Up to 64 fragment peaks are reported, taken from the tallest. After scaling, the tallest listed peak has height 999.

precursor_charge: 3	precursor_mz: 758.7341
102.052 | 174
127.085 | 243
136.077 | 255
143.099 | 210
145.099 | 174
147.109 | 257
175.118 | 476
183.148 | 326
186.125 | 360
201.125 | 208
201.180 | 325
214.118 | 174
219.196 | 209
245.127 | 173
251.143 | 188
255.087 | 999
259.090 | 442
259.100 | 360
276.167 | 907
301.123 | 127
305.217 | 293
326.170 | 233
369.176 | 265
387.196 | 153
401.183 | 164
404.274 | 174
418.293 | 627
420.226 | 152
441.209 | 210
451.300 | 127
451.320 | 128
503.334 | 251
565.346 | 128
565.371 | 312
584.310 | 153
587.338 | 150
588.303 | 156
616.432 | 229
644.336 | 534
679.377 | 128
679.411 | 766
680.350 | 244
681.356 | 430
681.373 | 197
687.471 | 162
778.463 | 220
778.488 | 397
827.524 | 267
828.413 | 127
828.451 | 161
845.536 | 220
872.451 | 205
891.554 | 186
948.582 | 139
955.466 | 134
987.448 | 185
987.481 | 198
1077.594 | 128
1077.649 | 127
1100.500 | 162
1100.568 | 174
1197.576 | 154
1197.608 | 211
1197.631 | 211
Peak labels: y(1)+ +R at 175.118; y(2)+ +T at 276.167; y(6)+ at 644.336; y(8)+ +N(+0.98)L at 872.451; y(9)+ +D at 987.481; y(10)+ +I at 1100.568; y(11)+ +P at 1197.608; b(1)+ +(+304.21)-I at 418.293; b(2)+ +F at 565.371; b(3)+ +N at 679.411; b(4)+ +V at 778.488; b(5)+ +L at 891.554; b(6)+ +G at 948.582; internal PID at 326.170; internal GPVD at 369.176
Candidate sequences:
- (+304.21)-IFNVLGEPIDN(+0.98)LGPVDTR | 95%
Chemical formula: C95[13C]7H164N25[15N]O32
Explained intensity: 34%
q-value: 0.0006
Residues the ladder does not order: N11-L12, G13-D16

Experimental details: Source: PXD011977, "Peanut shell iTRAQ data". The analysed material came from Arachis hypogaea. Recorded for this sample: run type: fraction series; material: shell; extract: high-pH reversed-phase peptide fraction; itraq channels: mixed treatment conditions. The protein sample was treated with trypsin for digestion. For these measurements the instrument was TripleTOF 5600.